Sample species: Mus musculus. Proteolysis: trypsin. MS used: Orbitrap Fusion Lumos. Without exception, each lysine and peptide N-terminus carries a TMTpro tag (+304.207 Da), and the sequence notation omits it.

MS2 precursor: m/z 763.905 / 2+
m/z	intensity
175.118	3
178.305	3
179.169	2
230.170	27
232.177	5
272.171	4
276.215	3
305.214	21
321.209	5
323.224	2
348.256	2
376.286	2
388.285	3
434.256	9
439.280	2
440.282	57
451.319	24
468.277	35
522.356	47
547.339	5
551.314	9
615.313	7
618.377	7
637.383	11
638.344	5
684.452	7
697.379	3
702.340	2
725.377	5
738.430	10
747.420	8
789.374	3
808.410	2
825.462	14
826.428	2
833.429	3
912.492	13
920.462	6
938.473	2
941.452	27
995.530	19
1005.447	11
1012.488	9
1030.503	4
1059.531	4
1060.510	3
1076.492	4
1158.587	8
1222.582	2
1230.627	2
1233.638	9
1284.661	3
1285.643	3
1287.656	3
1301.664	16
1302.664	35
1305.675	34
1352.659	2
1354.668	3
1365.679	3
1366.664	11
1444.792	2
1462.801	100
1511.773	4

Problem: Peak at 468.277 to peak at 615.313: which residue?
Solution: They sit 147.036 apart, and that matches methionine (M) with oxidation (residue mass 147.035).

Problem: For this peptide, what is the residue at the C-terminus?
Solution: Lysine, symbol K.

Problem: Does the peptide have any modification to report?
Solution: Yes. To report: oxidation on M2.

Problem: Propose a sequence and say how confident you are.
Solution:
#1 YM[Oxidation]SSTDAK - 0.99

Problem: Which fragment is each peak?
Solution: 440.282 a1; 522.356 y2; 468.277 b1; 941.452 b6-CH4SO; 451.319 y1; 305.214 cleaved tag; 995.530 y7-CH4SO; 825.462 y5; 912.492 y6; 1005.447 b6; 637.383 y3; 738.430 y4; 551.314 b2-CH4SO; 1012.488 b7-CH4SO; 615.313 b2; 638.344 b3-CH4SO; 725.377 b4-CH4SO; 1076.492 b7; 1059.531 y7; 789.374 b4; 826.428 b5-CH4SO; 702.340 b3

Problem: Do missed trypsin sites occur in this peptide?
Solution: The peptide contains none.

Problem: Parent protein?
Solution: Protein unc-45 homolog A (Unc45a, Q99KD5), residues 145 to 152.

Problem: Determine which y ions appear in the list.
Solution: y1, y2, y3, y4, y5, y6 and y7.

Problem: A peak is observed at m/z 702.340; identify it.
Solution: That peak, m/z 702.340, is b3: the first 3 residues (YMS), charge 1+.